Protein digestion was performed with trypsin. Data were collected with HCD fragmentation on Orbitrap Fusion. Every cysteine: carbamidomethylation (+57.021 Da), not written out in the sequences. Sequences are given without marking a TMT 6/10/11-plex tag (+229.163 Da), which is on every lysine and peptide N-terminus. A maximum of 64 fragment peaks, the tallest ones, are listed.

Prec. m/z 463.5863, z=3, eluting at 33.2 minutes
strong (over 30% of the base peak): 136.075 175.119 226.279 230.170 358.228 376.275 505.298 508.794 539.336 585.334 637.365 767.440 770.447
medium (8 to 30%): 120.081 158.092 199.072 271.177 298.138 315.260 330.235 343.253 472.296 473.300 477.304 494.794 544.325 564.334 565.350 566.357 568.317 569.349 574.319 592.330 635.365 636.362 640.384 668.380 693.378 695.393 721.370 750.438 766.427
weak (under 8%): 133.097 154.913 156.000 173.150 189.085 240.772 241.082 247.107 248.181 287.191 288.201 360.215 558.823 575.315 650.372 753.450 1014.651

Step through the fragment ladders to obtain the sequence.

In neutral form, the 3+ precursor at m/z 463.5863 has a mass of 1387.737 Da.

The y ions, taken from the C-terminus, build up from water plus a proton (19.018):
y1 376.275: +357.257 = K(+229.16)
y2 539.336: +163.061 = Y
y3 668.380: +129.044 = E
Whole peptide (MH+) minus the last y ion: 720.36 = residues left unassigned

The b series goes from the N-terminus, and its starting value is a proton (1.007):
b1 287.191: +286.184 = G with the terminal +229.16
b2 358.228: +71.037 = A
b3 505.298: +147.070 = F
b4 592.330: +87.032 = S
b5 721.370: +129.040 = E
Remaining mass between the last b ion and MH+ - H2O: 649.36 = residues left unassigned

With a calculated mass of 1387.739 Da, GAFSEEYK is the matched peptide.

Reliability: secure
Explained peaks: 120.081 imm(F) | 136.075 imm(Y) | 230.170 cleaved tag | 287.191 b1 | 330.235 a2 | 358.228 b2 | 376.275 y1 | 477.304 a3 | 505.298 b3 | 539.336 y2 | 564.334 a4 | 574.319 b4-H2O | 592.330 b4 | 650.372 y3-H2O | 668.380 y3 | 693.378 a5 | 721.370 b5